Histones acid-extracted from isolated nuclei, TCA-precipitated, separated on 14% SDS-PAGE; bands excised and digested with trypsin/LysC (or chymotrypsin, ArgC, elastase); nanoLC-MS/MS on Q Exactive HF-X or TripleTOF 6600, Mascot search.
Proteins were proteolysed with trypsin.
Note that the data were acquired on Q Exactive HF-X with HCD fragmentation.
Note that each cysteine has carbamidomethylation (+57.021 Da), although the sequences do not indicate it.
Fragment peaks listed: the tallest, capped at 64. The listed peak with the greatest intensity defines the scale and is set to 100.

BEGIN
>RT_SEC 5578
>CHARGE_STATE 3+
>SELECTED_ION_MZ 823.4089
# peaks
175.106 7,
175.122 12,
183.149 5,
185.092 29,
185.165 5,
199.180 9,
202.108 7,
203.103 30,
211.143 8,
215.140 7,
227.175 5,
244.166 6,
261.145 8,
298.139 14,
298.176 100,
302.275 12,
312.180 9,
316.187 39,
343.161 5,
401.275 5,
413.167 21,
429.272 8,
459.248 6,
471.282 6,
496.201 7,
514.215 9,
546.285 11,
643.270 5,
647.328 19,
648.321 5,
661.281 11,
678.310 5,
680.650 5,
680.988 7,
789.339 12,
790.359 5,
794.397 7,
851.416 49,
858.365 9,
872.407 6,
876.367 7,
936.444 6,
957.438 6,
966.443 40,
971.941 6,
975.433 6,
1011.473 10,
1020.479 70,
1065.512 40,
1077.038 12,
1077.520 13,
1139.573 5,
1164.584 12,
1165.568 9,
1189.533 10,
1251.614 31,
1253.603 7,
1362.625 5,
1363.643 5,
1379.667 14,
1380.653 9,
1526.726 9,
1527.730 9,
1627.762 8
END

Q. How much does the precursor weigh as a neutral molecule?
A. 2467.205 Da, obtained as 3 × (m/z − 1.00728).

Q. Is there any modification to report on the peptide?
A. None to report.

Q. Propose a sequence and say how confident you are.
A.
- TTILPAEDTFQSVVDGFTSFHR (secure, 99%)

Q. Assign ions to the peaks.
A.
175.106 a2
175.122 y1
183.149 internal LP-CO
185.092 b2-H2O
199.180 internal IL-CO
203.103 b2
211.143 internal LP
215.140 internal TI
227.175 internal IL
298.139 internal PAE
298.176 b3-H2O
312.180 y2
316.187 b3
401.275 a4
413.167 internal PAED
429.272 b4
459.248 y3
514.215 internal PAEDT
546.285 y4
647.328 y5
661.281 internal PAEDTF
794.397 y6
851.416 y7
936.444 y16++
966.443 y8
971.941 y17++
1011.473 y18-H2O++
1020.479 y18++
1065.512 y9
1164.584 y10
1251.614 y11
1379.667 y12
1526.726 y13
1527.730 y13 iso1

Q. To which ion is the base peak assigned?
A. m/z 298.176 is labelled b3-H2O, which refers to the first 3 residues (TTI), charge 1+ after loss of water.

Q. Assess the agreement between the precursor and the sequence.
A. Error in ppm: +1.2 (calculated m/z 823.4079).

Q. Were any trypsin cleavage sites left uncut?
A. It has none.

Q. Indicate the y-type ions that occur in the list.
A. y1, y2, y3, y4, y5, y6, y7, y8, y9, y10, y11, y12, y13, y16, y17 and y18.